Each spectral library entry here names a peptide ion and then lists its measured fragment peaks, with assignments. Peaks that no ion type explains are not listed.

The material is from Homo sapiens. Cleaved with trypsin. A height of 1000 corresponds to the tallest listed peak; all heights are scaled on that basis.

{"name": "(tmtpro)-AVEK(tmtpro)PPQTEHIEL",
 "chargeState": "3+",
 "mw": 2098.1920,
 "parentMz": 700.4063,
 "data": [[102.055, 37, "Imm-E"], [110.072, 1000, "Imm-H"], [195.113, 19, "internal PP"], [223.155, 123, "internal HI-CO"], [226.118, 30, "internal PQ"], [243.134, 98, "y2-H2O"], [249.098, 46, "internal EH-H2O"], [251.150, 92, "internal HI"], [267.108, 54, "internal EH"], [305.214, 103, "whole tag"], [323.171, 76, "internal PPQ"], [348.256, 31, "a1"], [362.182, 52, "internal EHI-H2O"], [368.156, 43, "internal TEH"], [376.251, 133, "b1"], [380.193, 50, "internal EHI"], [424.219, 50, "internal PPQT"], [475.320, 96, "b2"], [481.241, 20, "internal TEHI"], [509.235, 30, "internal EHIE"], [511.288, 35, "y4"], [553.262, 104, "internal PPQTE"], [562.352, 28, "internal EK(tmtpro)"], [604.362, 114, "b3"], [661.420, 19, "internal VEK(tmtpro)"], [690.320, 62, "internal PPQTEH"], [1008.670, 104, "a4"], [1018.654, 33, "b4-H2O"], [1036.668, 938, "b4"], [1063.542, 49, "y9"], [1133.717, 93, "b5"], [1330.833, 49, "a7"], [1358.828, 161, "b7"], [1431.883, 26, "a8"], [1441.865, 64, "b8-H2O"], [1459.876, 99, "b8"], [1560.924, 81, "a9"], [1570.907, 65, "b9-H2O"], [1588.918, 324, "b9"], [1697.983, 31, "a10"], [1725.978, 54, "b10"]]}
Confidence: 99%

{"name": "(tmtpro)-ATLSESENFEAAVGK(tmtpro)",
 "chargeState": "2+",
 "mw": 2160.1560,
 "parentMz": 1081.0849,
 "data": [[102.055, 26, "Imm-E"], [120.081, 70, "Imm-F"], [199.071, 24, "internal SE-H2O"], [217.082, 39, "internal SE"], [262.119, 30, "internal NF"], [277.118, 32, "internal FE"], [305.214, 355, "whole tag"], [331.124, 39, "internal SEN"], [348.156, 33, "internal FEA"], [348.257, 233, "a1"], [376.252, 659, "b1"], [391.161, 34, "internal ENF"], [449.306, 53, "a2"], [451.320, 324, "y1"], [459.289, 76, "b2-H2O"], [477.299, 518, "b2"], [508.341, 1000, "y2"], [562.388, 103, "a3"], [572.372, 92, "b3-H2O"], [590.384, 340, "b3"], [607.410, 386, "y3"], [649.420, 39, "a4"], [659.405, 61, "b4-H2O"], [677.415, 217, "b4"], [678.448, 285, "y4"], [749.484, 242, "y5"], [778.463, 68, "a5"], [788.447, 92, "b5-H2O"], [806.458, 278, "b5"], [860.517, 32, "y6-H2O"], [865.496, 26, "a6"], [875.480, 60, "b6-H2O"], [878.526, 114, "y6"], [893.490, 140, "b6"], [994.537, 39, "a7"], [1004.522, 96, "b7-H2O"], [1022.533, 156, "b7"], [1025.595, 75, "y7"], [1108.585, 29, "a8"], [1118.565, 32, "b8-H2O"], [1136.576, 195, "b8"], [1139.639, 54, "y8"], [1255.652, 43, "a9"], [1265.632, 23, "b9-H2O"], [1283.644, 174, "b9"], [1355.714, 40, "y10"], [1394.676, 26, "b10-H2O"], [1412.686, 135, "b10"], [1483.724, 111, "b11"], [1554.761, 86, "b12"], [1653.831, 38, "b13"]]}
Confidence: 99%

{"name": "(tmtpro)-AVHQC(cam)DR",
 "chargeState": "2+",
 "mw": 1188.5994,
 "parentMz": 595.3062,
 "data": [[101.071, 81, "Imm-Q"], [110.072, 462, "Imm-H"], [112.087, 102, "Imm-R-NH3"], [158.092, 116, "y1-NH3"], [175.119, 1000, "y1"], [209.140, 43, "internal VH-CO"], [237.134, 119, "internal VH"], [266.125, 334, "internal HQ"], [273.120, 74, "y2-NH3"], [289.096, 56, "internal QC(cam)"], [290.146, 93, "y2"], [305.214, 91, "whole tag"], [348.257, 95, "a1"], [365.193, 107, "internal VHQ"], [370.722, 130, "b4(2+)"], [376.251, 380, "b1"], [404.122, 44, "internal QC(cam)D"], [433.150, 63, "y3-NH3"], [447.324, 61, "a2"], [450.176, 108, "y3"], [475.319, 399, "b2"], [541.182, 182, "internal HQC(cam)D"], [561.208, 73, "y4-NH3"], [578.236, 112, "y4"], [584.384, 84, "a3"], [612.378, 196, "b3"], [698.268, 169, "y5-NH3"], [715.294, 166, "y5"], [740.437, 49, "b4"], [814.362, 115, "y6"], [1015.494, 77, "b6"]]}
Confidence: 99%